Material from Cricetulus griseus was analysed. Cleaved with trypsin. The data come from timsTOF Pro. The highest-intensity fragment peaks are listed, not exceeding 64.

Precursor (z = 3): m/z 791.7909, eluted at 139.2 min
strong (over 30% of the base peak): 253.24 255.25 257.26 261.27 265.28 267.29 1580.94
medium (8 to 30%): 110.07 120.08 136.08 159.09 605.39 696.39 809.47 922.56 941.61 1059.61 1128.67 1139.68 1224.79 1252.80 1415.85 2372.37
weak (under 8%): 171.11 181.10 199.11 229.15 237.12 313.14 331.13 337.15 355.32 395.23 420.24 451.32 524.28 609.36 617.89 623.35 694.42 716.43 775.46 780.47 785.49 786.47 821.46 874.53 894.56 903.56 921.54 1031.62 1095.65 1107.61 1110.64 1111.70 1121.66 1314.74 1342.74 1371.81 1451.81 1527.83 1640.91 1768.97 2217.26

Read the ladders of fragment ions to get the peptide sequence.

The neutral mass of the precursor (m/z 791.7909, 3+) is 2372.351 Da.

y ladder, starting at 19.018 for water plus a proton, read from the C-terminus:
y1 451.32: +432.30 = K(+304.21)
y3 605.39: +154.07 = a mass that would fit G + P
y(n) 903.56: +298.17 = an unread stretch
y(n) 1031.62: +128.06 = Q
y(n) 1128.67: +97.05 = P
y(n) 1314.74: +186.07 = W
y(n) 1451.81: +137.07 = H
Interval from the last y ion to the full peptide (MH+): 921.55 = an unread stretch

b-ion ladder, read starting at the N-terminus, from a single proton (1.007):
b1 420.24: +419.23 = D with the terminal +304.21
b3 696.39: +276.15 = a mass that would fit L/I + Y
b4 809.47: +113.08 = L/I
b5 922.56: +113.09 = L/I
b6 1059.61: +137.05 = H
b8 1342.74: +283.13 = a mass that would fit P + W
b10 1527.83: +185.09 = a mass that would fit A + N, or G + Q
b11 1640.91: +113.08 = L/I
b12 1768.97: +128.06 = Q
From the end of the b ladder to the whole peptide (MH+, less water): 586.38 = an unread stretch

Between the cleavages of b 1527.83 and y 903.56, by the precursor mass: 57.02 = G

These steps get as far as [TMTpro]-D(276.15 Da)LLHWPQGLQ(154.07 Da)K[TMTpro], leaving the gaps open. L is written for L/I.

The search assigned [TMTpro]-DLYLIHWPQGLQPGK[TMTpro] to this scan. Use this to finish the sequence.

- LY: calculated 276.147, observed 276.15
- PG: calculated 154.074, observed 154.07
Whole peptide: calculated 2372.350 Da, measured 2372.351.

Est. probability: 99%
Assignments:
110.07 → imm H
136.08 → imm Y
159.09 → imm W
420.24 → b1
451.32 → y1
524.28 → int PQGLQ
605.39 → y3
623.35 → b7^2
696.39 → b3
716.43 → y4-NH3
809.47 → b4
894.56 → a5
903.56 → y6
922.56 → b5
1031.62 → y7
1059.61 → b6
1128.67 → y8
1314.74 → y9
1342.74 → b8
1451.81 → y10
1527.83 → b10
1640.91 → b11
1768.97 → b12